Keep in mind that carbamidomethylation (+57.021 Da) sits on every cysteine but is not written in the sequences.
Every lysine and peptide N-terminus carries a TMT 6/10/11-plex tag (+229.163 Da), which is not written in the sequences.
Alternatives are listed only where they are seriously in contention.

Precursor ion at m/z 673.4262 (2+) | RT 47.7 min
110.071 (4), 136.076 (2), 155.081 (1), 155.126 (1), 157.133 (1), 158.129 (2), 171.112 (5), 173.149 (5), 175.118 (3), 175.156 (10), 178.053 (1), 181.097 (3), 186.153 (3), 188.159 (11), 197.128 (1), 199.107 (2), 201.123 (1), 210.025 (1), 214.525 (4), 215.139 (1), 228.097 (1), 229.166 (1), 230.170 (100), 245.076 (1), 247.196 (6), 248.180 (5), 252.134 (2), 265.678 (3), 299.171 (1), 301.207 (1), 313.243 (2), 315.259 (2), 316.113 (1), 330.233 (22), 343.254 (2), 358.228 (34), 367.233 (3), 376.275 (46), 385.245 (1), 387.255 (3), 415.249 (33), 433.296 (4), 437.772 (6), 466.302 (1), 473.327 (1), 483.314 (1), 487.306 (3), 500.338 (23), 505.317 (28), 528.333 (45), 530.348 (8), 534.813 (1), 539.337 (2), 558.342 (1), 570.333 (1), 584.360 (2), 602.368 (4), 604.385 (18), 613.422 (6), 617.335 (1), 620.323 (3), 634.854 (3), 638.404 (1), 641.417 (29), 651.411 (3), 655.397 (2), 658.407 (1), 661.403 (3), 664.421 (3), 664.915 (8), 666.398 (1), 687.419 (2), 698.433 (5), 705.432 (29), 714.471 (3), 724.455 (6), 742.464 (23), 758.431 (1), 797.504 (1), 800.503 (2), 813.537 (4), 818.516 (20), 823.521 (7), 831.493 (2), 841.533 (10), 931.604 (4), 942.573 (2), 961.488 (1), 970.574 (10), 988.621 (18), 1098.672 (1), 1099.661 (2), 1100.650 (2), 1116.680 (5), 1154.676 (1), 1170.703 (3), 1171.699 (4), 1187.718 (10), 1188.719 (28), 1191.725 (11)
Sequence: QGLLTVEK
Certainty: secure, 99%
PTMs: only the fixed ones
Formula: C55[13C]8H110N12[15N]2O17
Precursor mass error: -0.3 ppm
Share of listed intensity explained: 72%
Bonds covered: 7 of 7
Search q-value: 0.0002
Residues whose order the peaks leave open: none
Fragment assignments: y1 = 376.275 | y2 = 505.317 | y3 = 604.385 | y4 = 705.432 | y5 = 818.516 | y6 = 931.604 | y6^2+ = 466.302 | y7 = 988.621 | b1 = 358.228 | b2 = 415.249 | b3 = 528.333 | b4 = 641.417 | b5 = 742.464 | b6 = 841.533 | b7 = 970.574 | y2-H2O = 487.306 | y4-H2O = 687.419 | y5-H2O = 800.503 | b5-H2O = 724.455 | b6-H2O = 823.521 | a1 = 330.233 | a2 = 387.255 | a3 = 500.338 | a4 = 613.422 | a5 = 714.471 | a6 = 813.537 | a7 = 942.573 | p-H2O^2+ = 664.421 | p-NH3^2+ = 664.915 | internal-GL = 171.112 | internal-LT-H2O = 197.128 | internal-TV = 201.123 | internal-LT = 215.139 | internal-GLLT = 385.245 | intact tag = 230.170

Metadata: enzyme=trypsin.